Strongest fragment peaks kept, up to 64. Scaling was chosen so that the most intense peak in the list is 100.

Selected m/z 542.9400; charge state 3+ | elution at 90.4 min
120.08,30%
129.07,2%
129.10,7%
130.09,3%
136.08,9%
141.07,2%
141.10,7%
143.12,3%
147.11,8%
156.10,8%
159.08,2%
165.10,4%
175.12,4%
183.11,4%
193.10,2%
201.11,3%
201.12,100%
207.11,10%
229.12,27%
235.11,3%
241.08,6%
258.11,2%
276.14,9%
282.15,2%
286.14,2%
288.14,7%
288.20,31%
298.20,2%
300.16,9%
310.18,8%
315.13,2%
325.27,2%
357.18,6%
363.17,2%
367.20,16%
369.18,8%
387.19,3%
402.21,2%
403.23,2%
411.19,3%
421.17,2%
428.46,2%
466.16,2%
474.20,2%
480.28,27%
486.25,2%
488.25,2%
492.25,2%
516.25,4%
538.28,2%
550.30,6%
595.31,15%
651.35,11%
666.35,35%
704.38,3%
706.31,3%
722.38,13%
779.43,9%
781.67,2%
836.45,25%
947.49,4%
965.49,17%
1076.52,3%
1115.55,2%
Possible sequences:
- DIASFQEGLADLGYK, probability 0.99
Modifications: none
Formula: C73H111N17O25
Calculated mass: 1625.7937 Da
Mass error: +2.7 ppm
Share of listed intensity explained: 74%
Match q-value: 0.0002
Organism: Candidatus Thiodictyon
Residues whose order the peaks leave open: D1-I2, F5-Q6
Marked peaks:
120.08,imm F
129.10,y1-H2O+
130.09,y1-NH3+
136.08,imm Y
141.07,AS-H2O internal
147.11,y1+
159.08,AS internal
201.12,a2+
207.11,SF-CO internal
229.12,b2+
235.11,SF internal
258.11,QE internal
276.14,FQ internal
282.15,b3-H2O+
286.14,DLG internal
300.16,b3+
310.18,y2+
315.13,QEG internal
357.18,GLAD internal
363.17,SFQ internal
367.20,y3+
369.18,b4-H2O+
387.19,b4+
480.28,y4+
516.25,b5-H2O+
538.28,y10-H2O++
595.31,y5+
666.35,y6+
779.43,y7+
836.45,y8+
947.49,y9-H2O+
965.49,y9+
1076.52,y10-NH3+

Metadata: Taxon: Candidatus Thiodictyon syntrophicum str. Cad16. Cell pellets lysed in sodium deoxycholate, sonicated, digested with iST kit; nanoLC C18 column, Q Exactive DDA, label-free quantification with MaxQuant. The sample: strain: Cad16T; genome: GCA_002813775.1; material: cells from in situ dialysis bag culture; medium: autotrophic Pfennig's medium II; setting: Lake Cadagno chemocline, in situ. Cleaved with trypsin. Spectra were acquired by HCD fragmentation; the instrument was Q Exactive.